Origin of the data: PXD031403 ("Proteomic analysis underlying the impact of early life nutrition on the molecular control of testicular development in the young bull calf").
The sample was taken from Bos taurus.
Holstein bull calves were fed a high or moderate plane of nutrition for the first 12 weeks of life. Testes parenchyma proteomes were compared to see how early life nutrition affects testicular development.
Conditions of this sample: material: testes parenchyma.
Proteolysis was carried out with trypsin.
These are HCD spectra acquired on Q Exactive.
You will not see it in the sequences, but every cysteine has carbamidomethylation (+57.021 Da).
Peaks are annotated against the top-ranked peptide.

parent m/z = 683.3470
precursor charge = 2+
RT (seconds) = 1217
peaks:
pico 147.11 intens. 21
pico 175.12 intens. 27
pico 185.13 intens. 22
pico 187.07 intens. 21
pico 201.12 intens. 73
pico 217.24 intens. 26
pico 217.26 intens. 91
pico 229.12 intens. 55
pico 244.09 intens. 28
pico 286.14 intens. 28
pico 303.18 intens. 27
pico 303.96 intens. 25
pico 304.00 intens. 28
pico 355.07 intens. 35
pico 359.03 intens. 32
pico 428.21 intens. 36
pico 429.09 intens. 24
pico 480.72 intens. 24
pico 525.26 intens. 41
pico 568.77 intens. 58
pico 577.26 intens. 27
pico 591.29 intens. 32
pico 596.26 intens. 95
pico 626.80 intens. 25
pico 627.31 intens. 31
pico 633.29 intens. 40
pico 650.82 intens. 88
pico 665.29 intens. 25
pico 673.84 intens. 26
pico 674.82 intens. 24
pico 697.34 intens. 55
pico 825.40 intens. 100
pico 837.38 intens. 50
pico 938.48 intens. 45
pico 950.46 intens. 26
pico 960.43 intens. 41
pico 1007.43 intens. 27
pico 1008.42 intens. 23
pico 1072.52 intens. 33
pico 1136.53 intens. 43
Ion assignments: y1 +R at 175.12 | y2 +Q at 303.18 | y5 +EQH at 697.34 | y6 +Q at 825.40 | y7 +I at 938.48 | y9++ +DQ at 591.29 | y10++ +A at 626.80 | b2 +IA at 185.13 | b4 +DQ at 428.21 | y8-NH3++ at 525.26 | y10++ iso1 at 627.31
Candidates: {"IADQIQEQHQR": "99%"}
Theoretical neutral mass: 1364.6797 Da
Backbone bonds with an ion: 7 of 10
Precursor neutral mass: 1364.679 Da